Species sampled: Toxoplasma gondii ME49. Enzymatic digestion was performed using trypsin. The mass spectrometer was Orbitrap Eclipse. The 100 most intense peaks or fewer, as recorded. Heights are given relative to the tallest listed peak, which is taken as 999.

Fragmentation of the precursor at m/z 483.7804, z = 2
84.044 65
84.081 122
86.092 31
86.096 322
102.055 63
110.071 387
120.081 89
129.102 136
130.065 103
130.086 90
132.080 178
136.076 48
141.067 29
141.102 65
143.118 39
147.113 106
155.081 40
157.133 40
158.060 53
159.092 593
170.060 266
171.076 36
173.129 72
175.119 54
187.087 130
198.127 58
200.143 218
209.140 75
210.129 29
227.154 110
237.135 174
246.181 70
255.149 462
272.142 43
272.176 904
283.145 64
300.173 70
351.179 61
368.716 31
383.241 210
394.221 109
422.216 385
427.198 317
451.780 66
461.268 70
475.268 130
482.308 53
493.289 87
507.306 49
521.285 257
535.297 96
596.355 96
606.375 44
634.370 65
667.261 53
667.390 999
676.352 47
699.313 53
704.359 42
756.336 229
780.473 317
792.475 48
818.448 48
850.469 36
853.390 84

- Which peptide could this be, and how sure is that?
  WIANVHVK 0.99

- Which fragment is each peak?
  667.39 y6, 272.18 a2, 159.09 immonium W, 110.07 immonium H, 422.22 internal-ANVH, 86.10 immonium L/I, 780.47 y7, 383.24 y3, 237.14 internal-VH, 129.10 y1-H2O, 475.27 p-NH3^2+, 84.08 immonium K-NH3, 147.11 y1, 596.36 y5, 130.09 y1-NH3, 209.14 internal-VH-CO, 246.18 y2, 300.17 b2, 351.18 internal-NVH, 704.36 b6-NH3

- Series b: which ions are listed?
  b2.

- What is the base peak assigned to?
  m/z 667.390, ion y6, the last 6 residues (ANVHVK), charge 1+.

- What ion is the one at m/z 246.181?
  The identity of the m/z 246.181 peak is y2: the last 2 residues (VK), charge 1+.